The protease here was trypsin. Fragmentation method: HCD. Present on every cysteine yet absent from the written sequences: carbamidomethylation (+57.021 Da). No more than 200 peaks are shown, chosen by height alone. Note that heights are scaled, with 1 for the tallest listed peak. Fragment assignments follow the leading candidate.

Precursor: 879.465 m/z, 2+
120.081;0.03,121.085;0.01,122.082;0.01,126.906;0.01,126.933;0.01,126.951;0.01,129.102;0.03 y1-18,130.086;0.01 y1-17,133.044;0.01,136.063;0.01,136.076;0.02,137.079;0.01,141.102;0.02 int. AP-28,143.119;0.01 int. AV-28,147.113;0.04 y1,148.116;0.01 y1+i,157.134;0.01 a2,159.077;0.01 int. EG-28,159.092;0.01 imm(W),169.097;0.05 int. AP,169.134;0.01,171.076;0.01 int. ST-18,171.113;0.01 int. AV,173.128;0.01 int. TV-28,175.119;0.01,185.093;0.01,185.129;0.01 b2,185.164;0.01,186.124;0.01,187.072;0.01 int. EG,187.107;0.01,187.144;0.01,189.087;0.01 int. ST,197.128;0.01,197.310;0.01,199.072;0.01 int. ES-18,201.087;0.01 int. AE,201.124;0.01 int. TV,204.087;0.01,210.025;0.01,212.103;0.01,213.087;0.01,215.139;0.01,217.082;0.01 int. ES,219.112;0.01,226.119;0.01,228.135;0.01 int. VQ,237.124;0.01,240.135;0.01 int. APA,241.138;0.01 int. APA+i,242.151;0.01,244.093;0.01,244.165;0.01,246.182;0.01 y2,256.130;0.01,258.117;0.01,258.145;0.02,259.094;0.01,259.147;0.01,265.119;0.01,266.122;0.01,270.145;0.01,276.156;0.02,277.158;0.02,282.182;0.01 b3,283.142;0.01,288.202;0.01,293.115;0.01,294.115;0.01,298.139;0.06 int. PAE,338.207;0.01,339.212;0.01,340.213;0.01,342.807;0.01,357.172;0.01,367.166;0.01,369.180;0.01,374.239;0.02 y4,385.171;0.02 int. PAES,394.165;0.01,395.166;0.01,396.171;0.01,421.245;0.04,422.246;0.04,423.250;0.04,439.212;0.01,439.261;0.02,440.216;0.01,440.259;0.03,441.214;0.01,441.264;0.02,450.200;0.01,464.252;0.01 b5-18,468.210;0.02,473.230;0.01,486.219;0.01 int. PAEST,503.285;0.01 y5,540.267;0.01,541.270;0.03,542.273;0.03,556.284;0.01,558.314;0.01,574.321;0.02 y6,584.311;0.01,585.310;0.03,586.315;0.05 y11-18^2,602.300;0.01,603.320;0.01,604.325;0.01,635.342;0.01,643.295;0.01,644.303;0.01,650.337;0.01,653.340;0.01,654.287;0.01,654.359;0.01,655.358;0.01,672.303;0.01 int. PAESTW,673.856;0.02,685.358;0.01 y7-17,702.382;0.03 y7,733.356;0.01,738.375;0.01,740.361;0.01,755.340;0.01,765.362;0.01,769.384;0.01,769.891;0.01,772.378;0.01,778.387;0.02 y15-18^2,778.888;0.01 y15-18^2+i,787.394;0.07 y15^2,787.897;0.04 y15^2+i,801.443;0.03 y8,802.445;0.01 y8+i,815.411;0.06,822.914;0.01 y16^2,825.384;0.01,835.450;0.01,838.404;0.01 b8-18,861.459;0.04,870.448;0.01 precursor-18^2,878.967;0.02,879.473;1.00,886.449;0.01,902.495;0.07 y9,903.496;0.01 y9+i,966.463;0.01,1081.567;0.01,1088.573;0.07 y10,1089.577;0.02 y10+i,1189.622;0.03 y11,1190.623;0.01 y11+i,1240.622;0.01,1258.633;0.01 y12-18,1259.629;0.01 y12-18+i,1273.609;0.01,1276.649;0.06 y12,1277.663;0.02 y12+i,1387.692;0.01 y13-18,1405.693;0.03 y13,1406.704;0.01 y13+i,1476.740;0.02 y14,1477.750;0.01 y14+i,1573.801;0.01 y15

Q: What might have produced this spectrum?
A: LAPAESTWTVQAEGAVK
Match confidence: 90%
Competing matches: none found

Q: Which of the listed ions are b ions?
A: b2 and b3.

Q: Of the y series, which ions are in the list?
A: y1, y2, y4, y5, y6, y7, y8, y9, y10, y11, y12, y13, y14, y15 and y16.

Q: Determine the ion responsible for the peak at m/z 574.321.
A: You are looking at y6 at m/z 574.321, which corresponds to the last 6 residues (AEGAVK), charge 1+.